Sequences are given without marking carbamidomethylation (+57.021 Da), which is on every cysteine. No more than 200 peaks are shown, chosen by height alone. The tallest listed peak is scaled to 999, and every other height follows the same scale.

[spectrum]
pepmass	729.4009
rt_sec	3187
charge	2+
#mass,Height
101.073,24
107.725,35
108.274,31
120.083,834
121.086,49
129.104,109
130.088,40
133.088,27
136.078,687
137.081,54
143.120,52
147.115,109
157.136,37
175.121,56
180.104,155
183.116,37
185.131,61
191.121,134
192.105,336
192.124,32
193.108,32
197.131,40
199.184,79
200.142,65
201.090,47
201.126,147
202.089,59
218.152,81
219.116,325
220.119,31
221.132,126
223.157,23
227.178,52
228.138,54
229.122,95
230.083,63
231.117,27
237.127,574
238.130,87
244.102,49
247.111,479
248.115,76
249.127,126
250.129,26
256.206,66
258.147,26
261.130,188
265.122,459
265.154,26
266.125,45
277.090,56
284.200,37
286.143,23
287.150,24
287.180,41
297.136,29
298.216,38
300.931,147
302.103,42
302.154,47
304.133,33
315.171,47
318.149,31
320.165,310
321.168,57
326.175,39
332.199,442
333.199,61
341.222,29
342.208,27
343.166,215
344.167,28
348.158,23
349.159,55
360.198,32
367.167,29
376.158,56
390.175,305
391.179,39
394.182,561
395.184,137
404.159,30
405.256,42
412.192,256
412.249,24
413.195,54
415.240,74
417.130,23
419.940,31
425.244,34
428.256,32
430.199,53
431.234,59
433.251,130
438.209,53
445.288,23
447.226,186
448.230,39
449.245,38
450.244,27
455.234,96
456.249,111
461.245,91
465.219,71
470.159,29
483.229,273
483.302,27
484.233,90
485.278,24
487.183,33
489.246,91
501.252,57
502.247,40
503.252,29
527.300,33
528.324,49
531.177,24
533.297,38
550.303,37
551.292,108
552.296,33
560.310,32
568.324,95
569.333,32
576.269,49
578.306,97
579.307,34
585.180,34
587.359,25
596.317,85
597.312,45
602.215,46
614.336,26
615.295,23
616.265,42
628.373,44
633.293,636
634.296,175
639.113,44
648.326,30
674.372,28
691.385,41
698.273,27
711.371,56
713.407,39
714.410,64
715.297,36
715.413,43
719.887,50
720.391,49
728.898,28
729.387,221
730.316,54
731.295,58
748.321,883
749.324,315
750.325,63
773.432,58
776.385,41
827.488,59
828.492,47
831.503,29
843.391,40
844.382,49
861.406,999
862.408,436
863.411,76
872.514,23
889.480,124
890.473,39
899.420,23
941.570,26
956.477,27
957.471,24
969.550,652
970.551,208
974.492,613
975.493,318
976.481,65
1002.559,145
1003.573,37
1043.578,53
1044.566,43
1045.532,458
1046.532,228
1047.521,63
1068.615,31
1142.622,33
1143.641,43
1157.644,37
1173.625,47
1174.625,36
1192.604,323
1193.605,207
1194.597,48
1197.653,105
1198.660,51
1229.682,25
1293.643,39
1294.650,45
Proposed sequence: no peptide assigned

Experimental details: The sample: material: bacterial cells; medium: meat simulation medium; time: exponential growth phase. The peptides come from proteins digested with trypsin. For these measurements the instrument was Q Exactive HF-X and fragmentation was done by HCD.